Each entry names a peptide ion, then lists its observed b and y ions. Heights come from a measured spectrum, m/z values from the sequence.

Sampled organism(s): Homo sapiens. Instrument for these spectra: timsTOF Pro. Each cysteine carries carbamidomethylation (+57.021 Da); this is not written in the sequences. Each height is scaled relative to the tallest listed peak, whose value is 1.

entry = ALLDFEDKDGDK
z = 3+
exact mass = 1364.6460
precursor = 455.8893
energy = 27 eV
m/z:262.140 | intensity:0.44 | id:y2 / m/z:319.161 | intensity:0.38 | id:y3 / m/z:403.680 | intensity:0.27 | id:y7^2 / m/z:434.188 | intensity:0.33 | id:y4 / m/z:477.214 | intensity:0.51 | id:y8^2 / m/z:534.728 | intensity:1.00 | id:y9^2
m/z:562.283 | intensity:0.49 | id:y5 / m/z:591.270 | intensity:0.58 | id:y10^2 / m/z:677.310 | intensity:0.63 | id:y6 / m/z:806.353 | intensity:0.73 | id:y7 / m/z:953.421 | intensity:0.71 | id:y8 / m/z:1068.448 | intensity:0.47 | id:y9
$$$$

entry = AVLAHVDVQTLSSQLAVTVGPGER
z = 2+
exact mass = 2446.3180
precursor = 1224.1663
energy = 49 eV
m/z:284.197 | intensity:0.69 | id:b3 / m/z:458.236 | intensity:1.00 | id:y4 / m/z:515.257 | intensity:0.50 | id:y5 / m/z:591.361 | intensity:0.47 | id:b6 / m/z:715.373 | intensity:0.87 | id:y7 / m/z:805.457 | intensity:0.42 | id:b8
m/z:885.479 | intensity:0.41 | id:y9 / m/z:1147.647 | intensity:0.22 | id:b11 / m/z:1413.770 | intensity:0.33 | id:y14
$$$$

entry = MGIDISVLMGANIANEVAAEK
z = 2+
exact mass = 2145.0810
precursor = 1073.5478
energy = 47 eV
m/z:417.180 | intensity:0.80 | id:b4 / m/z:418.230 | intensity:0.90 | id:y4 / m/z:517.298 | intensity:1.00 | id:y5 / m/z:530.264 | intensity:0.21 | id:b5 / m/z:617.296 | intensity:0.41 | id:b6 / m/z:716.365 | intensity:0.70 | id:b7
m/z:760.384 | intensity:0.95 | id:y7 / m/z:829.449 | intensity:0.47 | id:b8 / m/z:831.421 | intensity:0.32 | id:y8 / m/z:944.505 | intensity:0.69 | id:y9 / m/z:960.489 | intensity:0.58 | id:b9 / m/z:1058.548 | intensity:0.85 | id:y10
m/z:1129.585 | intensity:0.57 | id:y11 / m/z:1186.606 | intensity:0.65 | id:y12 / m/z:1317.647 | intensity:0.51 | id:y13 / m/z:1430.731 | intensity:0.49 | id:y14
$$$$

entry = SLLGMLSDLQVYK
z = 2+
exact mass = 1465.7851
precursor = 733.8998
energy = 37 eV
m/z:201.123 | intensity:0.84 | id:b2 / m/z:409.245 | intensity:1.00 | id:y3 / m/z:502.269 | intensity:0.54 | id:b5 / m/z:537.303 | intensity:0.92 | id:y4 / m/z:650.387 | intensity:0.14 | id:y5 / m/z:702.385 | intensity:0.45 | id:b7
m/z:765.414 | intensity:0.36 | id:y6 / m/z:852.446 | intensity:0.51 | id:y7 / m/z:965.530 | intensity:0.39 | id:y8 / m/z:1096.571 | intensity:0.25 | id:y9 / m/z:1153.592 | intensity:0.72 | id:y10 / m/z:1157.623 | intensity:0.27 | id:b11
m/z:1266.676 | intensity:0.21 | id:y11
$$$$

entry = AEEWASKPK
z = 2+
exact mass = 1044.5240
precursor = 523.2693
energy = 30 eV
m/z:244.166 | intensity:0.82 | id:y2 / m/z:372.261 | intensity:0.88 | id:y3 / m/z:459.293 | intensity:0.67 | id:y4 / m/z:530.330 | intensity:1.00 | id:y5 / m/z:716.409 | intensity:0.81 | id:y6 / m/z:845.452 | intensity:0.21 | id:y7
m/z:974.494 | intensity:0.61 | id:y8
$$$$

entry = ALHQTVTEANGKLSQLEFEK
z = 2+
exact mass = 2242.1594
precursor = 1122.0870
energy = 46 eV
m/z:552.266 | intensity:0.54 | id:y4 / m/z:650.362 | intensity:0.30 | id:b6 / m/z:665.350 | intensity:0.64 | id:y5 / m/z:880.441 | intensity:0.46 | id:y7 / m/z:880.452 | intensity:1.00 | id:b8 / m/z:993.525 | intensity:0.23 | id:y8
m/z:1121.620 | intensity:1.00 | id:y9 / m/z:1122.554 | intensity:0.46 | id:b11 / m/z:1292.684 | intensity:0.48 | id:y11 / m/z:1363.722 | intensity:0.45 | id:y12
$$$$

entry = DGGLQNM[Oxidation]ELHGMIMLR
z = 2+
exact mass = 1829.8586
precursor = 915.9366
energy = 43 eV
m/z:419.243 | intensity:0.75 | id:y3 / m/z:471.220 | intensity:0.91 | id:b5 / m/z:663.368 | intensity:0.23 | id:y5 / m/z:720.390 | intensity:0.78 | id:y6 / m/z:857.448 | intensity:0.54 | id:y7 / m/z:861.341 | intensity:1.00 | id:b8
m/z:970.532 | intensity:0.47 | id:y8 / m/z:1099.575 | intensity:0.80 | id:y9 / m/z:1111.484 | intensity:0.66 | id:b10 / m/z:1412.630 | intensity:0.19 | id:b13
$$$$

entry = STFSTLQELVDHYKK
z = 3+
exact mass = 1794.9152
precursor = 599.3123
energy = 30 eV
m/z:516.280 | intensity:0.33 | id:y8^2 / m/z:575.330 | intensity:0.84 | id:y4 / m/z:580.309 | intensity:0.82 | id:y9^2 / m/z:687.375 | intensity:0.37 | id:y11^2 / m/z:690.357 | intensity:0.34 | id:y5 / m/z:730.891 | intensity:0.95 | id:y12^2
m/z:765.378 | intensity:0.36 | id:b7 / m/z:789.425 | intensity:0.81 | id:y6 / m/z:804.425 | intensity:1.00 | id:y13^2 / m/z:854.949 | intensity:0.64 | id:y14^2 / m/z:902.509 | intensity:0.29 | id:y7 / m/z:1031.552 | intensity:0.47 | id:y8
m/z:1221.600 | intensity:0.32 | id:b11 / m/z:1272.695 | intensity:0.31 | id:y10
$$$$

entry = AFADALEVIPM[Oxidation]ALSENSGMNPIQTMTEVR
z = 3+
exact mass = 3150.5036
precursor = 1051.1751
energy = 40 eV
m/z:432.716 | intensity:0.96 | id:y7^2 / m/z:589.298 | intensity:0.32 | id:b6 / m/z:594.806 | intensity:0.89 | id:y10^2 / m/z:718.341 | intensity:0.57 | id:b7 / m/z:732.353 | intensity:0.83 | id:y13^2 / m/z:736.366 | intensity:0.37 | id:y6
m/z:789.374 | intensity:1.00 | id:y14^2 / m/z:817.409 | intensity:0.75 | id:b8 / m/z:930.493 | intensity:0.31 | id:b9 / m/z:1074.561 | intensity:0.61 | id:y9 / m/z:1111.516 | intensity:0.73 | id:y20^2 / m/z:1174.581 | intensity:0.56 | id:b11
m/z:1188.604 | intensity:0.62 | id:y10 / m/z:1358.702 | intensity:0.36 | id:b13
$$$$

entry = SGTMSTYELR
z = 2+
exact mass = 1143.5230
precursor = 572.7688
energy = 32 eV
m/z:246.108 | intensity:0.38 | id:b3 / m/z:288.203 | intensity:0.58 | id:y2 / m/z:417.246 | intensity:0.54 | id:y3 / m/z:580.309 | intensity:0.45 | id:y4 / m/z:681.357 | intensity:0.39 | id:y5 / m/z:768.389 | intensity:0.92 | id:y6
m/z:899.429 | intensity:1.00 | id:y7 / m/z:1000.477 | intensity:0.42 | id:y8
$$$$

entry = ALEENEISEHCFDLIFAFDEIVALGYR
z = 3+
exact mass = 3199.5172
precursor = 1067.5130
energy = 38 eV
m/z:395.204 | intensity:0.61 | id:y3 / m/z:579.325 | intensity:1.00 | id:y5 / m/z:678.393 | intensity:0.72 | id:y6 / m/z:791.477 | intensity:0.19 | id:y7 / m/z:799.383 | intensity:0.37 | id:b7 / m/z:844.367 | intensity:0.80 | id:b14^2
m/z:900.909 | intensity:0.58 | id:b15^2 / m/z:920.520 | intensity:0.42 | id:y8 / m/z:1035.547 | intensity:0.45 | id:y9 / m/z:1182.615 | intensity:0.50 | id:y10 / m/z:1205.531 | intensity:0.40 | id:b20^2 / m/z:1253.652 | intensity:0.21 | id:y11
m/z:1400.721 | intensity:0.15 | id:y12 / m/z:1459.616 | intensity:0.30 | id:b12
$$$$

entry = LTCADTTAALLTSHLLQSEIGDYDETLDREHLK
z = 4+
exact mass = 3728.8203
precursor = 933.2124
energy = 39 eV
m/z:375.170 | intensity:0.46 | id:b3 / m/z:446.207 | intensity:0.58 | id:b4 / m/z:570.804 | intensity:0.62 | id:y9^2 / m/z:682.399 | intensity:0.53 | id:y5 / m/z:916.937 | intensity:0.82 | id:y15^2 / m/z:1018.487 | intensity:1.00 | id:b10
m/z:1081.024 | intensity:0.82 | id:y18^2 / m/z:1206.095 | intensity:0.53 | id:y20^2 / m/z:1249.612 | intensity:0.79 | id:y21^2 / m/z:1448.738 | intensity:0.65 | id:y25^2 / m/z:1456.710 | intensity:0.51 | id:b14
$$$$

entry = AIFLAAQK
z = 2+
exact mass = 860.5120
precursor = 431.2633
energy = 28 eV
m/z:332.197 | intensity:0.41 | id:b3 / m/z:346.208 | intensity:0.37 | id:y3 / m/z:417.246 | intensity:0.40 | id:y4 / m/z:516.318 | intensity:0.69 | id:b5 / m/z:530.330 | intensity:0.34 | id:y5 / m/z:677.398 | intensity:1.00 | id:y6
m/z:790.482 | intensity:0.08 | id:y7
$$$$